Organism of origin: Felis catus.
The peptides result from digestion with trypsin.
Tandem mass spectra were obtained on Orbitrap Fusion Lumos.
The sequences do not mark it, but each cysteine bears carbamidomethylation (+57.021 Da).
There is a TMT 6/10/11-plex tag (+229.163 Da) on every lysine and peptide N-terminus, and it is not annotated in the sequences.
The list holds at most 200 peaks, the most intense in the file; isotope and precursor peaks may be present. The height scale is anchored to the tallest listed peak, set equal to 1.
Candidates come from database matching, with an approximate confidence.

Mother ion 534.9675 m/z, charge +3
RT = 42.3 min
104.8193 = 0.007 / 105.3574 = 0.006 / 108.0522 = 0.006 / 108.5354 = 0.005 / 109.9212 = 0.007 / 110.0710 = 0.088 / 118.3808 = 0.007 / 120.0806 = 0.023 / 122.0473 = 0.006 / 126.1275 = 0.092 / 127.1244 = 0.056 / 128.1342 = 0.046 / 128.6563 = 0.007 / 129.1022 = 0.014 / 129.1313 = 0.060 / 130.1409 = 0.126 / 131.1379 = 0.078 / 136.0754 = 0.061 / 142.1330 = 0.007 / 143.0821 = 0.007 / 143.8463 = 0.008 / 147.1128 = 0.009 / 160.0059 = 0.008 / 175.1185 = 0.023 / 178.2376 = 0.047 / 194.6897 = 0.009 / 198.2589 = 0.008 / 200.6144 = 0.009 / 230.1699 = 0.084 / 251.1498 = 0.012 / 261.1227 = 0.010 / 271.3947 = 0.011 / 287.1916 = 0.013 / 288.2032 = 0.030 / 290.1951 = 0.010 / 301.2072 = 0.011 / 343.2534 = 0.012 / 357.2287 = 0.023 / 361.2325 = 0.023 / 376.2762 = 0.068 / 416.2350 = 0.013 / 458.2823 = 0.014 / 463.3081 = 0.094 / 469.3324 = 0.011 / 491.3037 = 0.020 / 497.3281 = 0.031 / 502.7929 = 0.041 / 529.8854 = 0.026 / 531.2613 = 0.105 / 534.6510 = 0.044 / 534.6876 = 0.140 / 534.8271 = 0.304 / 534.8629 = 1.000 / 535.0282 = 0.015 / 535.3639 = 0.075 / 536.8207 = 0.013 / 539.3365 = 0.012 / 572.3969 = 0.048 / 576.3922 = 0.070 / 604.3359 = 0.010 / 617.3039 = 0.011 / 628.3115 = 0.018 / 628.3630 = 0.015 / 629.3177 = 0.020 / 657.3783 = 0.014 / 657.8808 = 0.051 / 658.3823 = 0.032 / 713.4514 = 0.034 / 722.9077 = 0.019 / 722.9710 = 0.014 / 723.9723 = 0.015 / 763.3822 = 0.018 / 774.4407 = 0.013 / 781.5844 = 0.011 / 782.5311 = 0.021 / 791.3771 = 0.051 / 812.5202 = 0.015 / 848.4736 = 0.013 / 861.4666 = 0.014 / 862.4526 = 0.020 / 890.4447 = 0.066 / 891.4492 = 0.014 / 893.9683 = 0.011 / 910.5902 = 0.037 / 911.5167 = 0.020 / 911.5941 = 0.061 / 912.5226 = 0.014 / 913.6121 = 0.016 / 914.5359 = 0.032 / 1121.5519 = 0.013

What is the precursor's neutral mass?
The m/z less the proton mass (1.00728), all multiplied by 3, is 1601.881 Da.

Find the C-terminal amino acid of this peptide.
K (lysine).

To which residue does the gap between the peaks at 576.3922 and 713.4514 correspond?
The spacing comes out at 137.0592. That corresponds to histidine (H), residue mass 137.0589.

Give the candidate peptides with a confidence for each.
ADDPYVHLSK
Match confidence: near certain, 99%

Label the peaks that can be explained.
376.2762 y1; 463.3081 y2; 576.3922 y3; 713.4514 y4; 357.2287 y4^2; 812.5202 y5; 536.8207 y7^2; 301.2072 b1; 416.2350 b2; 531.2613 b3; 628.3115 b4; 791.3771 b5; 890.4447 b6; 763.3822 a5; 862.4526 a6; 251.1498 int(HL); 261.1227 int(PY); 110.0710 immonium H; 136.0754 immonium Y; 230.1699 whole tag; 126.1275 reporter ion; 127.1244 reporter ion; 128.1342 reporter ion; 129.1313 reporter ion; 130.1409 reporter ion; 131.1379 reporter ion; 891.4492 b6 iso1

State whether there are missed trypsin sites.
The peptide contains none.

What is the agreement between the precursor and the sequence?
Calc. m/z 534.9679, error -0.8 ppm.

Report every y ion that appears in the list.
y1, y2, y3, y4, y5 and y7.